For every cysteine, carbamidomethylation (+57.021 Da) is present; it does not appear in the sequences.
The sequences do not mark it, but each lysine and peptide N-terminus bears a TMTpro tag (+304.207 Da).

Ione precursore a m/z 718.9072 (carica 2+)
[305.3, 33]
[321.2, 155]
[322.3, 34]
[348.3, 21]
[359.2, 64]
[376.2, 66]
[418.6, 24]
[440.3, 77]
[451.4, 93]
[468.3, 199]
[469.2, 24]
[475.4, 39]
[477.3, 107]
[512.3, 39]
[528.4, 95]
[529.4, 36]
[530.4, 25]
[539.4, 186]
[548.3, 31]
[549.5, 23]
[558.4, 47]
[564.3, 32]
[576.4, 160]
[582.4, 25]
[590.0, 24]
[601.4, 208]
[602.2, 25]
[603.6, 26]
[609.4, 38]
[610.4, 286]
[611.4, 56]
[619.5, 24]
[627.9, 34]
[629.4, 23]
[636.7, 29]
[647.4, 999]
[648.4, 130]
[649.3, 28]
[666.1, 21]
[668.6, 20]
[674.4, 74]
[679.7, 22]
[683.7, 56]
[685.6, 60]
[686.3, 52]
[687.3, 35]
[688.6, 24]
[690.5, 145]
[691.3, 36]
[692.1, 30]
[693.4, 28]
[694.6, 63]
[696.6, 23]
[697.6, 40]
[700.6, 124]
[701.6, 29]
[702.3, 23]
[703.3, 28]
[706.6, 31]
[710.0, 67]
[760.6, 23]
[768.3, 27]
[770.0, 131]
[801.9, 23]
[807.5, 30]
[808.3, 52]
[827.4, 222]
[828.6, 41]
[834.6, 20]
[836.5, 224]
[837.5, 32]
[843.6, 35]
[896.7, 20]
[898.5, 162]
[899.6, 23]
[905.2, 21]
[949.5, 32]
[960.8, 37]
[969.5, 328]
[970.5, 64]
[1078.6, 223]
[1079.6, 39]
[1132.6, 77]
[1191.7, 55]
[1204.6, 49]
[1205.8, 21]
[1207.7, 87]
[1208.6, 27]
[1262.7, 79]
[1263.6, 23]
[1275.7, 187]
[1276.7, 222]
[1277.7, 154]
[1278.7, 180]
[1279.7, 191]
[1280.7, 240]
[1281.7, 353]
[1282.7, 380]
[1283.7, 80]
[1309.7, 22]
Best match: YAAPELEIAR
P(correct): 99%
Modifications: only the fixed ones | Formula: C59[13C]7H106N14[15N]2O19 | Theoretical neutral mass: 1435.7996 Da | Precursor error: +0.2 ppm | Matched intensity: 31% | Bonds covered: 8 of 9 | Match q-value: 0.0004
Interpreted peaks:
- y3, 359.2
- y5, 601.4
- y7, 827.4
- y8, 898.5
- y9, 969.5
- b1, 468.3
- b2, 539.4
- b3, 610.4
- b5, 836.5
- b6, 949.5
- b7, 1078.6
- b8, 1191.7
- b9, 1262.7
- a1, 440.3
- a3, 582.4
- b1 13C, 469.2
- y5 13C, 602.2
- b3 13C, 611.4
- y7 13C, 828.6
- b5 13C, 837.5
- y8 13C, 899.6
- y9 13C, 970.5
- b7 13C, 1079.6
- b9 13C, 1263.6

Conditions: The origin of the sample is Homo sapiens. The peptides result from digestion with trypsin. Tandem mass spectra were obtained on Orbitrap Eclipse by means of CID fragmentation. Fragment tolerance: 0.5 m/z.